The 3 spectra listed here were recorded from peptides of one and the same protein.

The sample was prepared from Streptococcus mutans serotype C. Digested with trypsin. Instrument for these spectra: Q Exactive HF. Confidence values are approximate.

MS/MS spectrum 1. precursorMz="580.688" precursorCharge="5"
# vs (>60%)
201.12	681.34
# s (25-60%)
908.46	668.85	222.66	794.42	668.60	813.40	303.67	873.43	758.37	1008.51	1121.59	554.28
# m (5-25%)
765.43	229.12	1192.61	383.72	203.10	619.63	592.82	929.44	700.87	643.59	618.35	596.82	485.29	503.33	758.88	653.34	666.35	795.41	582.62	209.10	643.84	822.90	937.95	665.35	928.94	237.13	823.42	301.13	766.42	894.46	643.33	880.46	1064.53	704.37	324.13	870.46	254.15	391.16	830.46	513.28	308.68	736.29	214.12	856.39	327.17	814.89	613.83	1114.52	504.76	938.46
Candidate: EGLYHVINVETEDAHALNEFDRLSK
Estimated probability: 0.99
Fragment assignments: y(4) (503.33) | y(5) (618.35) | y(6) (765.43) | y(7) (894.46) | y(8) (1008.51) | y(8)²⁺ (504.76) | y(9) (1121.59) | y(10) (1192.61) | y(10)²⁺ (596.82) | y(11)²⁺ (665.35) | y(12)²⁺ (700.87) | y(13)²⁺ (758.37) | y(14)²⁺ (822.90) | y(15)²⁺ (873.43) | y(15)³⁺ (582.62) | y(16)²⁺ (937.95) | b(9)²⁺ (513.28) | y(16)-H2O²⁺ (928.94) | y(16)-NH3²⁺ (929.44) | b(6)-H2O (681.34) | b(7)-H2O (794.42) | b(8)-H2O (908.46) | internal LS (201.12) | internal AH (209.10) | internal NV (214.12) | internal VE (229.12) | internal HV (237.13) | internal YH (301.13) | internal DAH (324.13) | internal NEF (391.16)

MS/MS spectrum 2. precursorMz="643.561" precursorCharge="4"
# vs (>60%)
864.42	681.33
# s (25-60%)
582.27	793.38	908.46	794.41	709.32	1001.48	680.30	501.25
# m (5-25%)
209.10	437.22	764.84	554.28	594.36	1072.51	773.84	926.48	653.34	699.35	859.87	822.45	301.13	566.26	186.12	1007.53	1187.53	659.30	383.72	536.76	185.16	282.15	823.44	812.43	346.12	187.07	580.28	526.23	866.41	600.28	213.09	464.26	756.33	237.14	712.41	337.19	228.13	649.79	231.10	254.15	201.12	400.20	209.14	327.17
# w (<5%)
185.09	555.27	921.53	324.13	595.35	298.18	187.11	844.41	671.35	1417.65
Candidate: EGLYHVINVETEDAHALNEFDR
Estimated probability: 0.99
Fragment assignments: y(3) (437.22) | y(4) (566.26) | y(5) (680.30) | y(6) (793.38) | y(7) (864.42) | y(8) (1001.48) | y(8)²⁺ (501.25) | y(9) (1072.51) | y(9)²⁺ (536.76) | y(10) (1187.53) | y(12) (1417.65) | y(12)²⁺ (709.32) | y(13)²⁺ (773.84) | b(2) (187.07) | b(5) (600.28) | b(6) (699.35) | b(7) (812.43) | b(8) (926.48) | y(11)-H2O²⁺ (649.79) | y(13)-H2O²⁺ (764.84) | b(3)-H2O (282.15) | b(5)-H2O (582.27) | b(6)-H2O (681.33) | b(7)-H2O (794.41) | b(8)-H2O (908.46) | b(9)-H2O (1007.53) | a(6) (671.35) | internal AH (209.10) | internal HV-CO (209.14) | internal ET-H2O (213.09) | internal IN (228.13) | internal ET (231.10) | internal HV (237.14) | internal YH (301.13) | internal DAH (324.13) | internal TED (346.12) | internal YHV (400.20) | internal HVIN (464.26)

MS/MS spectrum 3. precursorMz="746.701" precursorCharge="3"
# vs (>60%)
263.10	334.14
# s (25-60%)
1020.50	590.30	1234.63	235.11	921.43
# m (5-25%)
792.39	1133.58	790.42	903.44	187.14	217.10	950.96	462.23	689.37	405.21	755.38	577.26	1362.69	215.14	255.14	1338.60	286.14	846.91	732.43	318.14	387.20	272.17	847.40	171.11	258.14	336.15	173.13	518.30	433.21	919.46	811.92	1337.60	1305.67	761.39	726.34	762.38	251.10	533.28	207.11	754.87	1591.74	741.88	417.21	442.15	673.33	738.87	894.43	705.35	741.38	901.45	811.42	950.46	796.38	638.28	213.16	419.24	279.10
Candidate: FDAVLTDNGATIVESKDWEK
Estimated probability: 0.99
Fragment assignments: y(3) (462.23) | y(4) (577.26) | y(5) (705.35) | y(6) (792.39) | y(7) (921.43) | y(8) (1020.50) | y(9) (1133.58) | y(10) (1234.63) | y(11) (1305.67) | y(12) (1362.69) | y(13)²⁺ (738.87) | y(14)²⁺ (796.38) | y(15)²⁺ (846.91) | y(16)²⁺ (903.44) | b(2) (263.10) | b(3) (334.14) | b(4) (433.21) | y(2)-H2O (258.14) | y(12)-NH3²⁺ (673.33) | a(2) (235.11) | a(4) (405.21) | internal AV (171.11) | internal LT-CO (187.14) | internal VL (213.16) | internal LT (215.14) | internal DAV (286.14)
Further peaks fit a co-eluting peptide: YATVKPIRDEDGYIYDYETVGNFPR (4+), giving y(2) (272.17) | b(3) (336.15) | y(3) (419.24) | y(4) (533.28) | y(5) (590.30) | y(6) (689.37) | y(7) (790.42) | y(8) (919.46)

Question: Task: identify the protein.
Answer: Small ribosomal subunit protein bS6 (rpsF, Q8DSD7).

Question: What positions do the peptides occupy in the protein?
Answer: FDAVLTDNGATIVESKDWEK (26-45), EGLYHVINVETEDAHALNEFDR (57-78), EGLYHVINVETEDAHALNEFDRLSK (57-81).

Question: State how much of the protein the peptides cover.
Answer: 47%, that is 45 of 96 residues.